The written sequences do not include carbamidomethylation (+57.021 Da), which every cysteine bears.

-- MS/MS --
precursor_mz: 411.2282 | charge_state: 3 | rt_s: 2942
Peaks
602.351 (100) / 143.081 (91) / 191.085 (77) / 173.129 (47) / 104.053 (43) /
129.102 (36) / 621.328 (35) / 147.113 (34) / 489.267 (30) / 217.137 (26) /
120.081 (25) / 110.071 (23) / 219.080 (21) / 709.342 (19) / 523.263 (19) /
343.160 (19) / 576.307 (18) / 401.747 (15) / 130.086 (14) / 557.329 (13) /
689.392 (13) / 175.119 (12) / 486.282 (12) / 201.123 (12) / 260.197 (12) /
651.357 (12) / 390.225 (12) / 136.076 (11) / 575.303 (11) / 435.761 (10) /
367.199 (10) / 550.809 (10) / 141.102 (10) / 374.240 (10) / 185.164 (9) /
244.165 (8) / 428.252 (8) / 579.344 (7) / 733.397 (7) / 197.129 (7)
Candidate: KGEAIVEMNLK
Assignment confidence: 90%
Theoretical neutral mass: 1230.6642 Da | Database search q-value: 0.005 | Precursor neutral mass: 1230.663 Da | Order taken from the database: K1-I5, V6-M8
Peak assignments:
- 104.053: imm(M)
- 129.102: y1-H2O
- 130.086: y1-NH3
- 147.113: y1
- 260.197: y2
- 367.199: y6++
- 374.240: y3
- 733.397: y6

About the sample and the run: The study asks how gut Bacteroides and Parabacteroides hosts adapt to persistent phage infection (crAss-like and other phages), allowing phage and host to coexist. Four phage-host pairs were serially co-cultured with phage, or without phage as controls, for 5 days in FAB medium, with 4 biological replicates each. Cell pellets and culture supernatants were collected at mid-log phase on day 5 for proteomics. Cleavage enzyme: trypsin. Peptides were fragmented with HCD and the spectra were recorded on Orbitrap Exploris 480.